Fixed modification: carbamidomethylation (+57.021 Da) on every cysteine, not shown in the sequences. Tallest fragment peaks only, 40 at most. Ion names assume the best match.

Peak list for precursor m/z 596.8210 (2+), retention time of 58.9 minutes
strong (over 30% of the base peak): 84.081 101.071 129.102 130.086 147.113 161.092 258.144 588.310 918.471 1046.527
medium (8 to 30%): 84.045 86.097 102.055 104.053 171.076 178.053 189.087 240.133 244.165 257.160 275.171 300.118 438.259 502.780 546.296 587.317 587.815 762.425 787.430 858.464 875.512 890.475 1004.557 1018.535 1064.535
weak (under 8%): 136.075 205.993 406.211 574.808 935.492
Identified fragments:
y1 +K 147.113
y2 +Q 275.171
y3 +M 406.211
y6 +RLS 762.425
y7 +L 875.512
y7++ 438.259
y8 +E 1004.557
y8++ 502.780
y9++ +S 546.296
b2 +TS 189.087
b5 +ELR 587.317
b7 +LS 787.430
b8 +M 918.471
b9 +Q 1046.527
y1-H2O 129.102
y1-NH3 130.086
y2-H2O 257.160
y2-NH3 258.144
b2-H2O 171.076
b3-H2O 300.118
a2 161.092
a8 890.475
a9 1018.535
prec-H2O++ 587.815
prec-NH3++ 588.310
imm E-H2O 84.045
imm K-NH3 84.081
imm L/I 86.097
imm Q 101.071
imm E 102.055
imm M 104.053
Putative peptide: TSELRLSMQK, 0.99
Formula: C49H89N15O17S
Monoisotopic mass: 1191.6282 Da
Error: -0.6 ppm
Source protein: Succinate dehydrogenase [ubiquinone] flavoprotein subunit, mitochondrial (SDHA, P31040)
Location: 508-517
Protein's organism: Homo sapiens
Residues whose order the peaks leave open: L6-S7

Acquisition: Species in the dataset: Homo sapiens and Mus musculus. Proteolysis was carried out with trypsin. Measured on Q Exactive.